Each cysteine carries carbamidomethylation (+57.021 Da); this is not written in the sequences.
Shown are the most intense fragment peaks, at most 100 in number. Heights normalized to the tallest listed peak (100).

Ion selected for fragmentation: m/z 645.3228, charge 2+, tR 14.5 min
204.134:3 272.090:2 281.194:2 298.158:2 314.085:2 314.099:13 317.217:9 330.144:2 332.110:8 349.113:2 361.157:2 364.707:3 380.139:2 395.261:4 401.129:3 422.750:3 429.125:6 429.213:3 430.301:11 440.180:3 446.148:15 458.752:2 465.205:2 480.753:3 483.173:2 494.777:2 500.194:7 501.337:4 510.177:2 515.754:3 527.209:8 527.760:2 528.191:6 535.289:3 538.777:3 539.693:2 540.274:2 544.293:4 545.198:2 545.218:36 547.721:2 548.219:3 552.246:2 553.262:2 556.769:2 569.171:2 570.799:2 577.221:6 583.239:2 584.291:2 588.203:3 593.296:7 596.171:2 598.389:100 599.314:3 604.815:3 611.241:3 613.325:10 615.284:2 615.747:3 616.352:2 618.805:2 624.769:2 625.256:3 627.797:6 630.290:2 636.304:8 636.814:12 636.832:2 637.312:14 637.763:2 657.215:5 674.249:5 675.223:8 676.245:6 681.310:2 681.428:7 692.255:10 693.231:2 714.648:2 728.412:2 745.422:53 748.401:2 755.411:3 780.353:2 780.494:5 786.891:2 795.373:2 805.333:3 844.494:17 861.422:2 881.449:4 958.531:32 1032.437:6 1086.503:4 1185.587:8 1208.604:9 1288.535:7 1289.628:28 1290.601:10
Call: DSENVM[+15.9949]PALLGK
Reliability: very strong, 99%
Modified residues: oxidation on M6
Monoisotopic mass: 1288.6333 Da
Bond coverage: 9 of 11
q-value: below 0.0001
Order not fixed by the main ion series: D1-S2, G11-K12
Ions assigned:
ion	m/z
y2+	204.13
b3-H2O+	314.10
y3+	317.22
b3+	332.11
y7-NH3++	364.71
int(PALL)	395.26
y8++	422.75
b4-NH3+	429.13
int(M[+15.9949]PAL)	429.21
y4+	430.30
b4+	446.15
y5+	501.34
b5-H2O+	527.21
b5-NH3+	528.19
y10-H2O++	535.29
y10++	544.29
b5+	545.22
y6+	598.39
prec-CH4SO++	613.33
prec-NH3++	636.81
prec-NH3++ 13C	637.31
b6-H2O+	674.25
b6-NH3+	675.22
y7-CH4SO+	681.43
b6+	692.26
y7+	745.42
y8-CH4SO+	780.49
y8+	844.49
y9+	958.53
b10+	1086.50
prec+	1289.63

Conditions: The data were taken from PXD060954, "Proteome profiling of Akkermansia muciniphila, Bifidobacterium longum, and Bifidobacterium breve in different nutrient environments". The sample was sourced from Akkermansia muciniphila ATCC BAA-835. Sample details: strain: ATCC BAA-835; treatment: monoculture; medium: BHI base medium; material: cell pellet; time: 24 h. The proteins were cleaved with trypsin. What were the spectra measured on? timsTOF Pro.